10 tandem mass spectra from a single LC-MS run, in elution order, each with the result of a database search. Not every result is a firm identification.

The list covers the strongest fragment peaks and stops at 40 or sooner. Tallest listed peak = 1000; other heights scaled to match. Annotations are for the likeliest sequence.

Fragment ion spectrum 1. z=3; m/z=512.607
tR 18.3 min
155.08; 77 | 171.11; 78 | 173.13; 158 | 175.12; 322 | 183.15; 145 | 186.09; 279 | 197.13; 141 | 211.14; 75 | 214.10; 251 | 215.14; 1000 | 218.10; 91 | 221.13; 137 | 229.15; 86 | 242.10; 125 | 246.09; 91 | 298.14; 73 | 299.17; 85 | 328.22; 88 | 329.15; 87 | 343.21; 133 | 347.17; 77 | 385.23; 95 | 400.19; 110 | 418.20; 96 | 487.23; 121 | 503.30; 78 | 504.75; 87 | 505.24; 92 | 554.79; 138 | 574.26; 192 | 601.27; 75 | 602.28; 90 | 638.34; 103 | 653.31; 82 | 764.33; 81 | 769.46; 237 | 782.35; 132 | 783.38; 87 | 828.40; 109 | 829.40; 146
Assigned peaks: 175.12 [y1], 343.21 [y3], 638.34 [y6], 554.79 [y11^2]
Peptide: ESPLGLATQSAHPAR picked at isotope +1 - low

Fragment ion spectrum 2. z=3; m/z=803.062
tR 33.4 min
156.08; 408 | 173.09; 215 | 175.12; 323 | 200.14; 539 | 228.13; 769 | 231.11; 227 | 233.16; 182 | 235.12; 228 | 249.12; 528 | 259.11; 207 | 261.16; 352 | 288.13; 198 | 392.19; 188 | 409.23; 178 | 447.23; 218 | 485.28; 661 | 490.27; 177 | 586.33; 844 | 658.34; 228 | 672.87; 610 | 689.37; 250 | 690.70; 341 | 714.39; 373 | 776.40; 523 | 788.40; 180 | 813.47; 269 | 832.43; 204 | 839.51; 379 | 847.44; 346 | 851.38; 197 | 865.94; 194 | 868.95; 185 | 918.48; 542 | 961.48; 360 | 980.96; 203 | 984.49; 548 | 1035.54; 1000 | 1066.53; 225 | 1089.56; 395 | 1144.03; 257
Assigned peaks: 156.08 [y1], 984.49 [y8], 865.94 [y15^2], 259.11 [b2-H2O], 249.12 [a2]
Peptide: EFGNGTAGVVFSKEPNNLYNLH - low

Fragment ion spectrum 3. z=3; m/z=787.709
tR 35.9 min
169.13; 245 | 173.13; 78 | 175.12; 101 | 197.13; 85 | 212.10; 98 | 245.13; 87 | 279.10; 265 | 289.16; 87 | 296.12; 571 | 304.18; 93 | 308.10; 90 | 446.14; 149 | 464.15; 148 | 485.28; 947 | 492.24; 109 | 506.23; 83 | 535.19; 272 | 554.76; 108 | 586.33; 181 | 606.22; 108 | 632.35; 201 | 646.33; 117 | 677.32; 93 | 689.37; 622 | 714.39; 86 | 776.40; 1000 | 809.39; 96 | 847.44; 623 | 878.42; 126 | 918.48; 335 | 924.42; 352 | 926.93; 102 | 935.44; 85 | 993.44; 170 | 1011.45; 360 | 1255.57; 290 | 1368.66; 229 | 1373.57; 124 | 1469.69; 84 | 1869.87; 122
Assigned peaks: 296.12 [y2], 492.24 [y4], 677.32 [y7], 304.18 [b2], 646.33 [b6], 809.39 [b7], 924.42 [b8], 1011.45 [b9], 506.23 [b9^2], 554.76 [b10^2], 1255.57 [b11], 1368.66 [b12], 1469.69 [b13], 878.42 [b16^2], 1869.87 [b18], 935.44 [b18^2], 279.10 [y2-NH3], 993.44 [b9-H2O], 926.93 [b18-NH3^2], 212.10 [internal GGP]
Peptide: FRPSSAYDSPFLTTNAGGPVYN - very high
Bonds covered: 13 of 21
Specificity: one end was not made by the enzyme
Residues the ladder does not order: F1-R2, P3-A6, T14-N15, P19-V20, Y21-N22

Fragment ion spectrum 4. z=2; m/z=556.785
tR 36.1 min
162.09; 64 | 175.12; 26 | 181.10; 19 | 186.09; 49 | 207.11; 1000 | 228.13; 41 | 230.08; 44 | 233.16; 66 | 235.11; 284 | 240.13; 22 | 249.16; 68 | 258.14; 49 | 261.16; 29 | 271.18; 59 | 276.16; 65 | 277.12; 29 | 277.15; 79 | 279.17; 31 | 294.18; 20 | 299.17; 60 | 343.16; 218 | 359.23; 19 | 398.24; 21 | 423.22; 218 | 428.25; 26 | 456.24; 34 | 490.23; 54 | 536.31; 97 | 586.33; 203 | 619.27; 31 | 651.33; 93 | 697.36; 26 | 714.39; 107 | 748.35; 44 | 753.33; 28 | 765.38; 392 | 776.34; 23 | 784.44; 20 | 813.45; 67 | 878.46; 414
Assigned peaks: 276.16 [y2], 423.22 [y3], 536.31 [y4], 651.33 [y5], 765.38 [y6], 878.46 [y7], 235.11 [b2], 258.14 [y2-H2O], 748.35 [y6-NH3], 207.11 [a2], 228.13 [internal IN], 230.08 [internal ND], 233.16 [internal FI-CO], 261.16 [internal FI], 277.12 [internal FE], 343.16 [internal IND], 456.24 [internal INDI], 490.23 [internal FIND]
Peptide: SFINDIFEK - very high
Bonds covered: 6 of 8
Specificity: one end was not made by the enzyme
Residues the ladder does not order: S1-F2, E8-K9

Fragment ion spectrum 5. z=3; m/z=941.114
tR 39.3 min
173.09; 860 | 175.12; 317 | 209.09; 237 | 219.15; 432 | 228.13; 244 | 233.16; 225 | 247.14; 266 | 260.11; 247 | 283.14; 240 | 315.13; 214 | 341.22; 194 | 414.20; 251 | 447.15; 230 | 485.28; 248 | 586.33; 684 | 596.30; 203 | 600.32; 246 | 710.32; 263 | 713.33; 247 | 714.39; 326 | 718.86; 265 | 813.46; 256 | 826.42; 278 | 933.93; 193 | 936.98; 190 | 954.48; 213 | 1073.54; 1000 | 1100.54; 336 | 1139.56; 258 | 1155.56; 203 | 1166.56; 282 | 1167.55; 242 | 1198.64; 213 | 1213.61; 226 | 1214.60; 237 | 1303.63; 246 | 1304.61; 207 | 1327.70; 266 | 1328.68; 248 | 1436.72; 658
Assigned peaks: 175.12 [y1], 713.33 [y6], 826.42 [y7], 954.48 [y8], 1139.56 [y10], 1436.72 [y13], 718.86 [y13^2], 933.93 [y17^2], 247.14 [b2], 219.15 [a2]
Peptide: FVM(+15.99)GLFENPMSDPSLANQLGSQEHR picked at isotope +1 - moderate; or FVMGLFENPM(+15.99)SDPSLANQLGSQEHR picked at isotope +1 - very low

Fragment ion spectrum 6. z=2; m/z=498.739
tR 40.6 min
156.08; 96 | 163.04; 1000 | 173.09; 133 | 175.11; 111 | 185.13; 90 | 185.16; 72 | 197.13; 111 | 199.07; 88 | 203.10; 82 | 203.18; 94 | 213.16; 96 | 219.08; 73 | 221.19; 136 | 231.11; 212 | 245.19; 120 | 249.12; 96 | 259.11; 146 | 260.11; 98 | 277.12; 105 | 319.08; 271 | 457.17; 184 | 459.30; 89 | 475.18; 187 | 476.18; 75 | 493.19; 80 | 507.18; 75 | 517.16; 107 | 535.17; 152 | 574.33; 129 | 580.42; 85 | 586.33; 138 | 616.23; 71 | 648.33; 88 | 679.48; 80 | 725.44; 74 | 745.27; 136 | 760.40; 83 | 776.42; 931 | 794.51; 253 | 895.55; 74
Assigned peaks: 245.19 [y2], 277.12 [b2], 493.19 [b4], 259.11 [b2-H2O], 475.18 [b4-H2O], 249.12 [a2]
Peptide: EFESMQLL - low

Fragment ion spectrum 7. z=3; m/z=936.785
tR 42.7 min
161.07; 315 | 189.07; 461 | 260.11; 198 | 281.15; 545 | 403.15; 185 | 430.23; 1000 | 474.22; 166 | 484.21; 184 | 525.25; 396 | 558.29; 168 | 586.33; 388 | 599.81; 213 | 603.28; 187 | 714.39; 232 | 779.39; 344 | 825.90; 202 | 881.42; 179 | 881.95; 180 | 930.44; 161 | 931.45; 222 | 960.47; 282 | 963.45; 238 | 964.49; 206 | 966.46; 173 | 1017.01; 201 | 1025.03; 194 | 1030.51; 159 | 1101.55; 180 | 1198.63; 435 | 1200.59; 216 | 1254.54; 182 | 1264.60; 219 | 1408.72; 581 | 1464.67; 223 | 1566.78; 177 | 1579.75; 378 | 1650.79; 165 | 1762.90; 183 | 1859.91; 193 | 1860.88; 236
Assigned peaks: 281.15 [y2], 1859.91 [y17], 930.44 [y17^2], 189.07 [b2], 603.28 [b6], 1264.60 [b24^2], 931.45 [b9-H2O], 161.07 [a2]
Peptide: GMVDSLFQAPTGTGTHHAVLQSYEYV - low

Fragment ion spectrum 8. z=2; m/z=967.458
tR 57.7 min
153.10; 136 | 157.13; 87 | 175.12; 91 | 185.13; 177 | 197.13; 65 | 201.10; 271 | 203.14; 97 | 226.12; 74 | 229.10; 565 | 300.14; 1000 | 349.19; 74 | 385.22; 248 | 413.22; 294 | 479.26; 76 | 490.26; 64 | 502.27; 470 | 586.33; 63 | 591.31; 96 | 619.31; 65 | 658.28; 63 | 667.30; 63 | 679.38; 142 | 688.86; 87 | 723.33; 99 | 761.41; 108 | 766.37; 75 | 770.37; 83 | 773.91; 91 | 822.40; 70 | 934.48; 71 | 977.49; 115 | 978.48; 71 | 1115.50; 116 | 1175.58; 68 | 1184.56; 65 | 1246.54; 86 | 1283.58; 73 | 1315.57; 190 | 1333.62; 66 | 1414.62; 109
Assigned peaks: 203.14 [y2], 502.27 [y5], 490.26 [b5], 619.31 [b6], 766.37 [b7], 1115.50 [b10], 1246.54 [b11], 185.13 [y2-H2O], 1315.57 [b12-H2O], 1414.62 [b13-H2O], 591.31 [a6], 300.14 [internal PMA], 413.22 [internal PMAI]
Peptide: GVGYIEFYDAMSVPMAIA - high
Bonds covered: 7 of 17
Specificity: one end was not made by the enzyme
Residues the ladder does not order: G1-I5, Y8-A10, S12-V13, P14-A16, I17-A18

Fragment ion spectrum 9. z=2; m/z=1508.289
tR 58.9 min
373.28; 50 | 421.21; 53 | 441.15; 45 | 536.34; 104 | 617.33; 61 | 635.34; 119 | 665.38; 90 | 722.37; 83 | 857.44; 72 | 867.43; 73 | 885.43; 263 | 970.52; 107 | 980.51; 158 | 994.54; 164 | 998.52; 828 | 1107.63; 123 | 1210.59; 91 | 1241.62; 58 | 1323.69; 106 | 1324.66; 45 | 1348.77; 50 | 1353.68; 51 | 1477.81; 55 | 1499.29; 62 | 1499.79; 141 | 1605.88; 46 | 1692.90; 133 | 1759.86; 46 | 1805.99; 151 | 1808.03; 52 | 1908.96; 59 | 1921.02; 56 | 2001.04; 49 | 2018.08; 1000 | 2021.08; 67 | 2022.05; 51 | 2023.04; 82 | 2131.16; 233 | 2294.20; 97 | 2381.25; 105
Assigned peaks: 373.28 [y3], 536.34 [y4], 665.38 [y5], 994.54 [y8], 1107.63 [y9], 1348.77 [y11], 1477.81 [y12], 1605.88 [y13], 1692.90 [y14], 1805.99 [y15], 1921.02 [y16], 2018.08 [y17], 2131.16 [y18], 2294.20 [y19], 2381.25 [y20], 421.21 [b3], 635.34 [b5], 722.37 [b6], 885.43 [b7], 998.52 [b8], 1210.59 [b10], 1323.69 [b11], 1908.96 [b16], 2022.05 [b17], 2001.04 [y17-NH3], 617.33 [b5-H2O], 867.43 [b7-H2O], 980.51 [b8-H2O], 857.44 [a7], 1499.29 [precursor-H2O^2], 1499.79 [precursor-NH3^2], 2023.04 [b17 13C]
Peptide: KYETLSYLPDLSQEQLLSE(+14.02)VEYLLK - moderate; or KYETLSYLPDLSQEQLLSEVE(+14.02)YLLK - very low

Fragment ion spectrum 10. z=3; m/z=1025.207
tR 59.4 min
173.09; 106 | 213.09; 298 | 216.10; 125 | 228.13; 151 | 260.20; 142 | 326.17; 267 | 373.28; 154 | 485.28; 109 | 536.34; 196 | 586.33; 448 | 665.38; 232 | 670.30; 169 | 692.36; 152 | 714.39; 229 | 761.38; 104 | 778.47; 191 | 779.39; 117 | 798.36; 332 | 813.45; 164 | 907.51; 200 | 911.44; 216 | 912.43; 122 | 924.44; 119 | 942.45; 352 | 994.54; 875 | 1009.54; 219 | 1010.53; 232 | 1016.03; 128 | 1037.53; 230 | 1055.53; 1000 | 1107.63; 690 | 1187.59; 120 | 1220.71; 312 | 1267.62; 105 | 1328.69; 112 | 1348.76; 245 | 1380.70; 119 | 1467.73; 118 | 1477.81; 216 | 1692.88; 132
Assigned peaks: 260.20 [y2], 373.28 [y3], 536.34 [y4], 665.38 [y5], 778.47 [y6], 907.51 [y7], 994.54 [y8], 1107.63 [y9], 1220.71 [y10], 1348.76 [y11], 1477.81 [y12], 692.36 [b5], 779.39 [b6], 942.45 [b7], 1055.53 [b8], 1267.62 [b10], 1380.70 [b11], 1467.73 [b12], 761.38 [b6-H2O], 924.44 [b7-H2O], 1037.53 [b8-H2O], 213.09 [internal PD], 326.17 [internal LPD]
Peptide: (+57.02)-KYETLSYLPDLSEEQLLSEIEYLLK - very low; or K(+57.02)YETLSYLPDLSEEQLLSEIEYLLK - very low

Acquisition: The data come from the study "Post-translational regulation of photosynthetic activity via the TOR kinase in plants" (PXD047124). The sample material stems from Nicotiana benthamiana. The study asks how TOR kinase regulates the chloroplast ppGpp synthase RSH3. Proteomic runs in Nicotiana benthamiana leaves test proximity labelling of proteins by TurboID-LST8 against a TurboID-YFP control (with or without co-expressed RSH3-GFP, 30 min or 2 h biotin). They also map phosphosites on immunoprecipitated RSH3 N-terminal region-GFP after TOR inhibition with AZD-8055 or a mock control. Conditions of this sample: material: leaf; treatment: AZD-8055 (TOR inhibitor); dose: 10 µM. Protein digestion was performed with trypsin. Data were collected with HCD fragmentation on Q Exactive.